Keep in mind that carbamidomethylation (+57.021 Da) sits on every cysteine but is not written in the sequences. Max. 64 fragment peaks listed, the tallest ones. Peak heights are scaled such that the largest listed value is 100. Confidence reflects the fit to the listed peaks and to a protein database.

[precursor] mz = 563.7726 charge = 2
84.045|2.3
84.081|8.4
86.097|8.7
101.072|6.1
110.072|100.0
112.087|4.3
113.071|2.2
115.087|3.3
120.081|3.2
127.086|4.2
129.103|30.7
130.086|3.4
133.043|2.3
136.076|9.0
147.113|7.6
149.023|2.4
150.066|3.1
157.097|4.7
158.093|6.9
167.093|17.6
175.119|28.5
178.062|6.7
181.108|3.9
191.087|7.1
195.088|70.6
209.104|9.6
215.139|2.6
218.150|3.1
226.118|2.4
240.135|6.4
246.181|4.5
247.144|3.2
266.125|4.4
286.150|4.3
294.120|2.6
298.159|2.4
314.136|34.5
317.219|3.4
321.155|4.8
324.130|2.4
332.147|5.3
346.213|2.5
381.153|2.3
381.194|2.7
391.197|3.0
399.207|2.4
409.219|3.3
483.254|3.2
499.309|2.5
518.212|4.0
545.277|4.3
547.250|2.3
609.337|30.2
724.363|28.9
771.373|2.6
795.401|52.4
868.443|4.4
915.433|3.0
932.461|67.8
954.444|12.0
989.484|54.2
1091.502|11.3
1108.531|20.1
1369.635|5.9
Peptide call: HGHADLSAYR
Probability correct: 99%
Elemental formula: C48H71N17O15 | Theoretical neutral mass: 1125.5316 Da | Precursor error: -0.8 ppm | Backbone bonds with an ion: 7 of 9 | From protein: Alanine--tRNA ligase (alaS2, A0ABY3ZA84) | Location: 445-454 | Precursor neutral mass: 1125.531 Da | Order not fixed by the main ion series: L6-S7, A8-Y9
Peak annotations:
86.10 → immonium L/I
110.07 → immonium H
112.09 → immonium R-NH3
136.08 → immonium Y
158.09 → y1-NH3
167.09 → a2
175.12 → y1
181.11 → internal-HA-CO
195.09 → b2
209.10 → internal-HA
266.13 → internal-GHA
314.14 → b3-H2O
321.16 → y2-NH3
324.13 → internal-HAD
332.15 → b3
381.15 → internal-GHAD
409.22 → y3
518.21 → b5
609.34 → y5
724.36 → y6
795.40 → y7
915.43 → y8-NH3
932.46 → y8
989.48 → y9

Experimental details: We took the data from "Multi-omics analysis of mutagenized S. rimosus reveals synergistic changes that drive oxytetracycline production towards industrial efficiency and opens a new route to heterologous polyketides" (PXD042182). Taxon: Streptomyces rimosus subsp. rimosus. The sample: material: cells. The enzyme used for digestion was trypsin. Data were collected on Q Exactive HF. Processing: isotope clusters collapsed and converted to charge 1; other peaks left as measured.